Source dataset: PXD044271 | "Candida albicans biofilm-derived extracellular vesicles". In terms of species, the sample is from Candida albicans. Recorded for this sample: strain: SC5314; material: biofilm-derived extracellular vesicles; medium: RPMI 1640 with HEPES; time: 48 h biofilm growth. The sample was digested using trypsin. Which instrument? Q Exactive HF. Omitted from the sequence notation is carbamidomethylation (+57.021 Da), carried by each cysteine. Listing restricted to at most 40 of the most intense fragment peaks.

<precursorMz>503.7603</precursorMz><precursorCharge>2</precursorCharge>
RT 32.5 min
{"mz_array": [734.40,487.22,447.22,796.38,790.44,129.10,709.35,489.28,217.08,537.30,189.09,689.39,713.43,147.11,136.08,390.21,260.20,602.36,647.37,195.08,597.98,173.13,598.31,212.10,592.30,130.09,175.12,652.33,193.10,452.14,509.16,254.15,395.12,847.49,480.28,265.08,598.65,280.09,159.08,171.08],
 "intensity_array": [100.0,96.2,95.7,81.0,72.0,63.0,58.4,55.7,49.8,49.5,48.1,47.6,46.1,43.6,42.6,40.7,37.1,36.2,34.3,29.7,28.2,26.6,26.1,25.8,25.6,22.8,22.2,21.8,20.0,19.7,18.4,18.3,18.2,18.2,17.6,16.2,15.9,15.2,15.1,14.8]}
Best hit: SETSLVSQR, 99%
Mods: none
Molecular formula: C40H71N13O17
Precursor error: -3.0 ppm
Intensity explained: 24%
Backbone bonds with an ion: 6 of 8
Assigned peaks:
175.12,y1+
189.09,a2+
217.08,b2+
390.21,y3+
489.28,y4+
602.36,y5+
689.39,y6+
790.44,y7+
Probable second peptide in the scan: NPSGDGGYLK, 2+, precursor 504.24. Ions: y1+ 147.11, b2+ 212.10, y2+ 260.20, y4+ 480.28, y5+ 537.30, y6+ 652.33, y7+ 709.35, y8+ 796.38